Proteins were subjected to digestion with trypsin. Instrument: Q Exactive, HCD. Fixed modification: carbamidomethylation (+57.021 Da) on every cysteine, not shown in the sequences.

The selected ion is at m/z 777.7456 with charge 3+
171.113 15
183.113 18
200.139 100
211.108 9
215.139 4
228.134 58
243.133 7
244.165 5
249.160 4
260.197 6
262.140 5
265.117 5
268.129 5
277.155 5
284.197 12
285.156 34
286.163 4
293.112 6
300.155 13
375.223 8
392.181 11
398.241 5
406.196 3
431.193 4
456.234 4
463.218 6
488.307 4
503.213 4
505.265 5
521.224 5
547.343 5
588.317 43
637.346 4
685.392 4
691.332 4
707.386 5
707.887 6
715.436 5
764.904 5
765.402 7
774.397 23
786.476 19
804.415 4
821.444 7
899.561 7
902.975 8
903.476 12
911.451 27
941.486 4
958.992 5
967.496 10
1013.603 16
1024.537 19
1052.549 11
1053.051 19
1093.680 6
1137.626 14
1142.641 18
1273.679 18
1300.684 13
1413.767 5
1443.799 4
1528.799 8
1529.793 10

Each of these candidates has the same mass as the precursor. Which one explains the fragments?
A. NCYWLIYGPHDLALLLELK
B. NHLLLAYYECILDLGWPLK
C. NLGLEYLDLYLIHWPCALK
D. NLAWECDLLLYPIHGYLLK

C - NLGLEYLDLYLIHWPCALK. Count of matched b and y ions: 1 for A, 1 for B, 19 for C and 3 for D.

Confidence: 99%
Fragment annotation: y(2) (260.20), y(5) (588.32), y(6) (774.40), y(7) (911.45), y(7)^2 (456.23), y(8) (1024.54), y(9) (1137.63), y(10) (1300.68), y(11) (1413.77), y(11)^2 (707.39), y(12) (1528.80), y(12)^2 (764.90), y(13)^2 (821.44), y(14)^2 (902.98), y(15)^2 (967.50), y(17)^2 (1052.55), b(2) (228.13), b(3) (285.16), b(4) (398.24), y(15)-NH3^2 (958.99), b(2)-NH3 (211.11), b(3)-NH3 (268.13), a(2) (200.14), int LG (171.11), int LE-CO (215.14), int LE (243.13), int YL-CO (249.16), int EY-CO (265.12), int YL (277.16), int LGL (284.20), int EY (293.11), int GLE (300.16), int YLD (392.18), int LEY (406.20), int GLEY (463.22), int YLDL (505.27), int EYLD (521.22), y(11)^2+i (707.89), y(12)^2+i (765.40), y(14)^2+i (903.48), y(17)^2+i (1053.05), y(12)+i (1529.79)